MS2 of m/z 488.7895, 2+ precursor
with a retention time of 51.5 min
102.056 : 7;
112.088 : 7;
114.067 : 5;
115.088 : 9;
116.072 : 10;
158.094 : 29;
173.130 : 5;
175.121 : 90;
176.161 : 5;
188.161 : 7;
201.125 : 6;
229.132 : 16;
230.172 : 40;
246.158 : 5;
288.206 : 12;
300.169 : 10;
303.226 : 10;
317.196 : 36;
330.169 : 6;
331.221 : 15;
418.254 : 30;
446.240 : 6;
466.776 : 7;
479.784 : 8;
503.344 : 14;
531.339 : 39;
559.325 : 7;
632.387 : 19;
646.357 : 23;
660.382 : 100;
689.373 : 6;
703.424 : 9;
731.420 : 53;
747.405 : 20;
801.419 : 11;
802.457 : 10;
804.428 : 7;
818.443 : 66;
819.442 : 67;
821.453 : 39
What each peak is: 102.056 -> imm. E | 112.088 -> imm. R-NH3 | 158.094 -> y(1)-NH3 | 173.130 -> internal SL-CO | 175.121 -> y(1) | 201.125 -> internal SL | 229.132 -> y(2)-NH3 | 230.172 -> whole tag | 246.158 -> y(2) | 300.169 -> y(3)-NH3 | 303.226 -> a(1) | 317.196 -> y(3) | 330.169 -> internal SLE | 331.221 -> b(1) | 418.254 -> b(2) | 446.240 -> y(4) | 479.784 -> precursor-H2O²⁺ | 503.344 -> a(3) | 531.339 -> b(3) | 559.325 -> y(5) | 632.387 -> a(4) | 646.357 -> y(6) | 660.382 -> b(4) | 703.424 -> a(5) | 731.420 -> b(5) | 802.457 -> b(6)
Suggested sequence: (tmt)-TSLEAAR (0.99)
Chemical formula: C38[13C]4H74N11[15N]O14
Explained intensity: 69%
Bonds covered: 6 of 6
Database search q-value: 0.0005
Taxon: Desulfitobacterium hafniense
Residues whose order the peaks leave open: none

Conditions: This sample is of Desulfitobacterium hafniense DCB-2 origin. Recorded for this sample: strain: DCB-2; material: cells; extract: OFF-Gel peptide fraction; fraction: 07. Enzymatic digestion was performed using trypsin. The mass spectrometer used was Orbitrap Fusion Lumos, with HCD as the fragmentation method.